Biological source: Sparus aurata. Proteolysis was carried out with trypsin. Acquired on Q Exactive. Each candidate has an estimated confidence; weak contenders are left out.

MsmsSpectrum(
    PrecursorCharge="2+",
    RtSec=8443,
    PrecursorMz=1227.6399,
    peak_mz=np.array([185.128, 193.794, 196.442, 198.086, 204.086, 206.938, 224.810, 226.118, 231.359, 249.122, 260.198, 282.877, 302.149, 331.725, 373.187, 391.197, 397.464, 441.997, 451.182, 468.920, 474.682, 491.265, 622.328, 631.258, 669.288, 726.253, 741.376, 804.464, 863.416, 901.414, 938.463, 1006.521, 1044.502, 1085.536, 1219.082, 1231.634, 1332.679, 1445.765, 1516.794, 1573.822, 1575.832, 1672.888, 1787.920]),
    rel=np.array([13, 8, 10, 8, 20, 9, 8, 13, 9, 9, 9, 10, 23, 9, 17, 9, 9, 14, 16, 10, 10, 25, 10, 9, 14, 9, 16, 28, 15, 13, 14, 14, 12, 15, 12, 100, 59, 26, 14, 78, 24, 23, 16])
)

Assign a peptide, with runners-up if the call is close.
IAFTAYDVGALTPQSDSLIC(+57.02)AIK (prob. 90%)

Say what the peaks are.
* 260.198 = y2 +IK
* 491.265 = y4 +C(+57.02)A
* 804.464 = y7 +SLI
* 1006.521 = y9 +SD
* 1231.634 = y11 +PQ
* 1332.679 = y12 +T
* 1445.765 = y13 +L
* 1516.794 = y14 +A
* 1573.822 = y15 +G
* 1672.888 = y16 +V
* 1787.920 = y17 +D
* 185.128 = b2 +IA
* 938.463 = b9
* 226.118 = int(PQ)
* 249.122 = int(FT)
* 391.197 = int(AFTA)
* 451.182 = int(TAYD)

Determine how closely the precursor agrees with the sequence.
The theoretical m/z is 1227.6329, which gives an error of +5.7 ppm.

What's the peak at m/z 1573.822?
m/z 1573.822 is assigned as y15, that is, the last 15 residues (GALTPQSDSLICAIK), charge 1+.